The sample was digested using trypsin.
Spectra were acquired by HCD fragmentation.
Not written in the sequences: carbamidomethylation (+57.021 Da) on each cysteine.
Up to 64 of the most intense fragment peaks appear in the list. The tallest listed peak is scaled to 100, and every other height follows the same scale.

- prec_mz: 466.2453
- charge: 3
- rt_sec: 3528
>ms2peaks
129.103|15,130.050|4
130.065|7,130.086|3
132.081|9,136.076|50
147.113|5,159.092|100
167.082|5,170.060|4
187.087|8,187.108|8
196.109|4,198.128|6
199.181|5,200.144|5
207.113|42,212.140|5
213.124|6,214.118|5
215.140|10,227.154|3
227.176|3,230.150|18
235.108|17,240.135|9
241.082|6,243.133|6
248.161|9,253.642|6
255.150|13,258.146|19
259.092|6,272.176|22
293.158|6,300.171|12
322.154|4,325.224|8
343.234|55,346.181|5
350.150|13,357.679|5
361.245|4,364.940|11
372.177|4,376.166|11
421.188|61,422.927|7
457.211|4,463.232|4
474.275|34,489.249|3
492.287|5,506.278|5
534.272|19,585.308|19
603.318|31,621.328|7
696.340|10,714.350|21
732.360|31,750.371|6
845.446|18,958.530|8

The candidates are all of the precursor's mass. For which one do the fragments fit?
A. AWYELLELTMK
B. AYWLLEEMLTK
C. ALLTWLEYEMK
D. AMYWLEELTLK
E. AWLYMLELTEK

Answer: B

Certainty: confident, 99%
Ions assigned:
mz,ion
147.113,y1
248.161,y2
361.245,y3
492.287,y4
621.328,y5
750.371,y6
235.108,b2
421.188,b3
534.272,b4
129.103,y1-H2O
130.086,y1-NH3
230.150,y2-H2O
343.234,y3-H2O
474.275,y4-H2O
603.318,y5-H2O
732.360,y6-H2O
845.446,y7-H2O
958.530,y8-H2O
207.113,a2
506.278,a4
199.181,internal-LL-CO
215.140,internal-LT
227.176,internal-LL
241.082,internal-EE-H2O
243.133,internal-LE
259.092,internal-EE
272.176,internal-WL-CO
300.171,internal-WL
322.154,internal-YW-CO
346.181,internal-MLT
350.150,internal-YW
372.177,internal-LEE
463.232,internal-YWL
136.076,imm(Y)
159.092,imm(W)